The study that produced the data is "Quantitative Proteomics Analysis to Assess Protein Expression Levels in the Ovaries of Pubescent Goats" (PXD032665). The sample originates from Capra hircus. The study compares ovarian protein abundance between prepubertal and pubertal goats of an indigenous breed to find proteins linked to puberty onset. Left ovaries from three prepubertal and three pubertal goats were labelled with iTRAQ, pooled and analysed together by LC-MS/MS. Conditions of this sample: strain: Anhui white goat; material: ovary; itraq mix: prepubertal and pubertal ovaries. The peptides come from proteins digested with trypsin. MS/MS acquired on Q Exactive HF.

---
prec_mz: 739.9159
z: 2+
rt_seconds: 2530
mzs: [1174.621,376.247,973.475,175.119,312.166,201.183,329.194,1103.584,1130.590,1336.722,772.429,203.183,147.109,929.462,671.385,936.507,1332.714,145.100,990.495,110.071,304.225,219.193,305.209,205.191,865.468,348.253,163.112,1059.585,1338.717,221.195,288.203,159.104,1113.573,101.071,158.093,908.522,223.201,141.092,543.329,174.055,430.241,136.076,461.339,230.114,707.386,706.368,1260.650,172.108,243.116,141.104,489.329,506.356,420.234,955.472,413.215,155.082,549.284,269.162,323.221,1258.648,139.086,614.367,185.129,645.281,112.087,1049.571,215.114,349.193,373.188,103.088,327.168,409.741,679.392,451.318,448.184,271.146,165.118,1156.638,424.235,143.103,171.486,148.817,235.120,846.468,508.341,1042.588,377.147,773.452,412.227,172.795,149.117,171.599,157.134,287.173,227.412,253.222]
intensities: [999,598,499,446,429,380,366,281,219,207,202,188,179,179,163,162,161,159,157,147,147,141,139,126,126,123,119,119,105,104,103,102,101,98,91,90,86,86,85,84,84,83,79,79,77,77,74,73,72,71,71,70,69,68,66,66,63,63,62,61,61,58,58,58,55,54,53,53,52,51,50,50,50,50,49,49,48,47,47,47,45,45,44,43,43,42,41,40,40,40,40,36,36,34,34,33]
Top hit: (itraq8)-ALW(diox)TGALTPGR 90%
Elemental formula: C59[13C]7H107N18[15N]O19
Matched intensity: 39%
Bond coverage: 9 of 10
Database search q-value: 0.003
Observed mass: 1477.817 Da
Interpreted peaks: [(376.247, "b1"), (973.475, "y9-17"), (175.119, "y1"), (312.166, "y3-17"), (329.194, "y3"), (1103.584, "y10"), (772.429, "y8"), (671.385, "y7"), (936.507, "b6"), (990.495, "y9"), (865.468, "b5"), (348.253, "a1"), (158.093, "y1-17"), (543.329, "y5"), (430.241, "y4"), (461.339, "a2"), (230.114, "internal TGA"), (489.329, "b2"), (413.215, "y4-17"), (614.367, "y6"), (112.087, "imm. R-17"), (215.114, "y2-17"), (448.184, "internal W(diox)TGA"), (377.147, "internal W(diox)TG"), (412.227, "y4-18")]